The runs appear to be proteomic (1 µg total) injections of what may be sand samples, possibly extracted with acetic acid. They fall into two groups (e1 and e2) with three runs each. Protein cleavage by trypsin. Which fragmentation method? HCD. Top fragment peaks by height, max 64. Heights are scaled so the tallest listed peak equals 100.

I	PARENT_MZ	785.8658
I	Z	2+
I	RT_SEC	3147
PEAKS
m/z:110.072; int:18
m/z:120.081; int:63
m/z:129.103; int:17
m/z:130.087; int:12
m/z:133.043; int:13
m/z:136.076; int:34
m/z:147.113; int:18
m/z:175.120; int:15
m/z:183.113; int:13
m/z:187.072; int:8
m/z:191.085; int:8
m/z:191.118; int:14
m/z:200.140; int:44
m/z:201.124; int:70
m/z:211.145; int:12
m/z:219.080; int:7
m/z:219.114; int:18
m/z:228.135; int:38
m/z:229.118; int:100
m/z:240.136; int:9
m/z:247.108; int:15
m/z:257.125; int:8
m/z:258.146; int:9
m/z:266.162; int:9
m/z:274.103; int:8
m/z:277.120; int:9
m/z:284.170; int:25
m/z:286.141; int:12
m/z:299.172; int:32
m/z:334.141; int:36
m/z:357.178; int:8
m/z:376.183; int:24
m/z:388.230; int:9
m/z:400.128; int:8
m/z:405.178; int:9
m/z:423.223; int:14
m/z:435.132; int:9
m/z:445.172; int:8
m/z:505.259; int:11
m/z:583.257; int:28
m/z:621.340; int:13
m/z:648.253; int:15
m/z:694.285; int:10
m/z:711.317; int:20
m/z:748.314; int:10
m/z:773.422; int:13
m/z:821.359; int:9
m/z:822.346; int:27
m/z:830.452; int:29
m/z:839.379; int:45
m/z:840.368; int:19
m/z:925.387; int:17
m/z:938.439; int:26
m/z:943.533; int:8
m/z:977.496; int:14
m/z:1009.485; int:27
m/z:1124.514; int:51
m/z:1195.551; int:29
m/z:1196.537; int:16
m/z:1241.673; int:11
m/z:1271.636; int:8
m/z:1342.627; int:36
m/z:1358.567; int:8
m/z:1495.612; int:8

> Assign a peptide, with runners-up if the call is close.
VEFADAVQQC(cam)FEK
How sure: 0.99

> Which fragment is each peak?
- 120.081: imm F
- 129.103: y1-H2O
- 130.087: y1-NH3
- 133.043: imm C(cam)
- 147.113: y1
- 187.072: internal AD
- 191.118: internal FA-CO
- 200.140: internal VQ-CO
- 201.124: a2
- 219.114: internal FA
- 228.135: internal VQ
- 229.118: b2
- 257.125: internal QQ
- 258.146: y2-H2O
- 277.120: internal EF
- 286.141: internal DAV
- 299.172: internal AVQ
- 334.141: internal FAD
- 357.178: internal ADAV
- 376.183: b3
- 405.178: internal FADA
- 423.223: y3
- 583.257: y4
- 694.285: y5-NH3
- 711.317: y5
- 821.359: y6-H2O
- 822.346: y6-NH3
- 839.379: y6
- 938.439: y7
- 1009.485: y8
- 1124.514: y9
- 1195.551: y10
- 1342.627: y11

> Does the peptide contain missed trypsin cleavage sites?
No missed cleavages.

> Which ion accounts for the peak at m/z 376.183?
Ion b3 is the peak at m/z 376.183: the first 3 residues (VEF), charge 1+.

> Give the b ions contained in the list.
b2 and b3.

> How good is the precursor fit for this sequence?
Since the calculated m/z is 785.8639, the error works out to +2.4 ppm.